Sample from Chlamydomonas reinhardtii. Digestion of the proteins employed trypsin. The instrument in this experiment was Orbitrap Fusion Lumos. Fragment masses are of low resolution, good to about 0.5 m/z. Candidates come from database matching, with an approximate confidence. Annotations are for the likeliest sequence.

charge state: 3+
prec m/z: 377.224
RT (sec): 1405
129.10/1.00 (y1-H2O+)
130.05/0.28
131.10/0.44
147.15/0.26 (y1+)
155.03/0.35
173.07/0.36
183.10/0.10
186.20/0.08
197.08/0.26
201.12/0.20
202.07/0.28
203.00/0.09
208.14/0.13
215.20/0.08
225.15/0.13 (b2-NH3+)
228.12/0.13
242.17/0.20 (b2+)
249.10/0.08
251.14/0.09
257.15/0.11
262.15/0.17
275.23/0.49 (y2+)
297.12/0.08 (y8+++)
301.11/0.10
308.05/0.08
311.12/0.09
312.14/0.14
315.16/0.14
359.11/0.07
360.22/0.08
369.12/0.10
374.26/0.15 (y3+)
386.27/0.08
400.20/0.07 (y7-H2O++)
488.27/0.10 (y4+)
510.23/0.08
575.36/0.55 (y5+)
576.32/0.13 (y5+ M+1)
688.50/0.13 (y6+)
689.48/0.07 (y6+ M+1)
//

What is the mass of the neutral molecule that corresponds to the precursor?
1128.650 Da, calculated as (m/z − 1.00728) × 3.

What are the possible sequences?
LQAEISNVKK (90%); KGDTVQIIAGK (5%)
More than one sequence is compatible with the scan.

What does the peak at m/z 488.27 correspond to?
At m/z 488.27 the ion is y4+, which denotes the last 4 residues (NVKK), charge 1+.

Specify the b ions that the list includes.
b2.

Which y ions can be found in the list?
y1, y2, y3, y4, y5, y6 and y8.

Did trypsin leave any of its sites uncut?
1 missed, following K9.